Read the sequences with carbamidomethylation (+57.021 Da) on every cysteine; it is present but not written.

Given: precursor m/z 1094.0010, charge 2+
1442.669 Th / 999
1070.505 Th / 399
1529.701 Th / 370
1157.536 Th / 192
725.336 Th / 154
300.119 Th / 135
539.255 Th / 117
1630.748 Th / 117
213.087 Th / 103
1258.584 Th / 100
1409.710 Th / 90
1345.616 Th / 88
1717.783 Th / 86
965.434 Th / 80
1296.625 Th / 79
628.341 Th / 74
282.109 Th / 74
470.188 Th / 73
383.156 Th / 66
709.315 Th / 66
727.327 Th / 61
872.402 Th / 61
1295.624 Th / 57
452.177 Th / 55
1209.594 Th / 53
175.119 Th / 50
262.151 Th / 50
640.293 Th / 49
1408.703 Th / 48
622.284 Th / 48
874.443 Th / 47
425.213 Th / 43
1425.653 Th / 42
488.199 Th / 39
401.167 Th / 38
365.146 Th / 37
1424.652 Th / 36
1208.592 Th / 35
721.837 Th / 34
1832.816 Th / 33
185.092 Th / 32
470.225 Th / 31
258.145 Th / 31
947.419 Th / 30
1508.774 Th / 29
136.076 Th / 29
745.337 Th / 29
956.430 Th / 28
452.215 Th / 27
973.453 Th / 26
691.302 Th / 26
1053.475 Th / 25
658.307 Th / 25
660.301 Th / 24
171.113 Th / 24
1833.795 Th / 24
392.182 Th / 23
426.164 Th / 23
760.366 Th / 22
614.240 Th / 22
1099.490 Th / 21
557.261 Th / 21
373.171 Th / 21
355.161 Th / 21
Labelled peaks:
mz,ion
175.119,y1
262.151,y2
425.213,y3
539.255,y4
725.336,y5
872.402,y6
973.453,y7
1070.505,y8
1157.536,y9
1258.584,y10
1345.616,y11
1442.669,y12
721.837,y12^2
1529.701,y13
1630.748,y14
1717.783,y15
1832.816,y16
965.434,y17^2
171.113,b2
258.145,b3
470.225,b5
557.261,b6
658.307,b7
745.337,b8
956.430,y7-NH3
1053.475,y8-NH3
1424.652,y12-H2O
1425.653,y12-NH3
452.215,b5-H2O
640.293,b7-H2O
727.327,b8-H2O
1099.490,b12-H2O
185.092,int. SP
213.087,int. PD
282.109,int. SPD-H2O
300.119,int. SPD
365.146,int. NYS
373.171,int. STSP
401.167,int. PDST
488.199,int. PDSTS
136.076,immonium Y
Top hit: LGSPDSTSPSTSPTFWNYSR - 99%
PTMs: none
Calculated mass: 2185.9916 Da
Backbone bonds with an ion: 18 of 19
Protein: Transmembrane protein 209 (Tmem209, Q8BRG8)
Position in protein: 258-277
Organism: Mus musculus

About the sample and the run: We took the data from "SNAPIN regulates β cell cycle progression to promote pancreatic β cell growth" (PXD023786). Sample species: Mus musculus. The study asks how SNAPIN promotes pancreatic beta cell growth. Flag-tagged SNAPIN or an empty vector was expressed in mouse Min6 beta cells and immunoprecipitated with Flag beads in triplicate, and the bound proteins were identified by LC-MS/MS to find SNAPIN-interacting proteins. Experimental condition: strain: Min6; material: pancreatic beta cell line cells; treatment: anti-Flag pull-down; extract: Flag immunoprecipitation eluate. The digesting enzyme was trypsin. Instrument used: Orbitrap Fusion Lumos. Fragmentation used: HCD.